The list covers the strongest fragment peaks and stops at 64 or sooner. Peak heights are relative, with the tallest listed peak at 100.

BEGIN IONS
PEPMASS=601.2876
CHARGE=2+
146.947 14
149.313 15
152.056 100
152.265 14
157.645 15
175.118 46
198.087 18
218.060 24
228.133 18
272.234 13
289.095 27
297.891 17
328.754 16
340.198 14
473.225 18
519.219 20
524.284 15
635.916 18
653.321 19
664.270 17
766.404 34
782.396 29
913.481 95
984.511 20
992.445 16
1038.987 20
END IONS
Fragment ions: 175.118 is y1, 218.060 is b2, 289.095 is b3, 524.284 is y4, 653.321 is y5, 766.404 is y6, 913.481 is y7, 984.511 is y8
What it could be:
  GC[+57.0215]AFIEFTTR | 99%
PTMs: carbamidomethylation on C2 | Mass error: +0.8 ppm | Share of listed intensity explained: 42% | Cleavages seen: 6 of 9 | From protein: Pre-mRNA-splicing factor RBM22 (rbm-22, Q22412) | Position in protein: 275-284 | Taxon: Caenorhabditis elegans | Neutral mass: 1200.561 Da | Residues whose order the peaks leave open: G1-C2, F7-T9

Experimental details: Sample from Caenorhabditis elegans. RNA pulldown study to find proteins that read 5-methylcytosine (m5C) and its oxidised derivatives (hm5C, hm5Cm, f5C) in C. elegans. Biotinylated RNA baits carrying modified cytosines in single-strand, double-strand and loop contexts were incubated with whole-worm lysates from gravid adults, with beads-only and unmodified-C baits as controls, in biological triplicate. The sample: material: whole worm lysate, RNA bait pulldown; time: gravid adult; medium: NGM plates with E. coli HB101. The digesting enzyme was trypsin. MS/MS acquired on Q Exactive. Multiply charged fragments may be listed at their singly charged m/z, since the data were charge-deconvoluted.